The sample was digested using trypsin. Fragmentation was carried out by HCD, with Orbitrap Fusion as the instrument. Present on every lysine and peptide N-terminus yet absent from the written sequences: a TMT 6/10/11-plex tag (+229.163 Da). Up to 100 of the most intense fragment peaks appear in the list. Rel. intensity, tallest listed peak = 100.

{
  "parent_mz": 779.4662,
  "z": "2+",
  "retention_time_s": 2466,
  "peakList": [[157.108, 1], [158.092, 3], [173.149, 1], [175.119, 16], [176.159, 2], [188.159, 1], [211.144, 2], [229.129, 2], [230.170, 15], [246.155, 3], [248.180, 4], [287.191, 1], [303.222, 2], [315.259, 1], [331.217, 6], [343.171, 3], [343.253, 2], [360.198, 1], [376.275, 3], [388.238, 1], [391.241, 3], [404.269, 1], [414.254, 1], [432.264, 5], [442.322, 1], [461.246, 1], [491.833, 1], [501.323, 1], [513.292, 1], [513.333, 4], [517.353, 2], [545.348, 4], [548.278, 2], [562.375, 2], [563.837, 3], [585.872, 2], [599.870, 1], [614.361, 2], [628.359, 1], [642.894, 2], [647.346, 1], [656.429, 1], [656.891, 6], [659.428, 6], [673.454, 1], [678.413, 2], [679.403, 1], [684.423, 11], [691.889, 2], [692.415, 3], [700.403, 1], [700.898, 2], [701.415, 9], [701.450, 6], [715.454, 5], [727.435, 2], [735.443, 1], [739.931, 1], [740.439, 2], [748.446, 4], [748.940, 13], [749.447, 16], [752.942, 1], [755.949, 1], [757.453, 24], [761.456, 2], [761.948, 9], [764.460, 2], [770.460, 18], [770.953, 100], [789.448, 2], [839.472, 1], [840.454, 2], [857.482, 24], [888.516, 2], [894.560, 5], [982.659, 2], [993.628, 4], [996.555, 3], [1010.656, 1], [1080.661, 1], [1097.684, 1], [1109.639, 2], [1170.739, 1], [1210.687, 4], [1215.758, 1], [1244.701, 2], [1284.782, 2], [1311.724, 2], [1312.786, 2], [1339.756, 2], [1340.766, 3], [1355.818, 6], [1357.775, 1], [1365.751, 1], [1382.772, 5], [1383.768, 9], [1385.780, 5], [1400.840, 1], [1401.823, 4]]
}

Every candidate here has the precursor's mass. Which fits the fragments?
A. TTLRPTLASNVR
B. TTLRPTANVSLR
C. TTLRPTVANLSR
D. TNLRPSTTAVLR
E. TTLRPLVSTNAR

Candidate E.

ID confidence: 0.99
Ions assigned: y1 = 175.119 | y2 = 246.155 | y3 = 360.198 | y4 = 461.246 | y5 = 548.278 | y6 = 647.346 | y8 = 857.482 | y10²⁺ = 563.837 | y11²⁺ = 614.361 | b1 = 331.217 | b2 = 432.264 | b3 = 545.348 | b4 = 701.450 | b7 = 1010.656 | b8 = 1097.684 | b9²⁺ = 599.870 | b10 = 1312.786 | b10²⁺ = 656.891 | b11²⁺ = 692.415 | y1-H2O = 157.108 | y1-NH3 = 158.092 | y2-NH3 = 229.129 | y3-NH3 = 343.171 | y8-H2O = 839.472 | y8-NH3 = 840.454 | y9-NH3 = 996.555 | y10-NH3 = 1109.639 | y11-NH3 = 1210.687 | b2-H2O = 414.254 | b4-NH3 = 684.423 | b6-NH3 = 894.560 | b7-NH3 = 993.628 | b8-NH3 = 1080.661 | a1 = 303.222 | a2 = 404.269 | a3 = 517.353 | a4 = 673.454 | a7 = 982.659 | a10 = 1284.782 | p-H2O²⁺ = 770.460 | p-NH3²⁺ = 770.953 | internal PL = 211.144 | tag ion = 230.170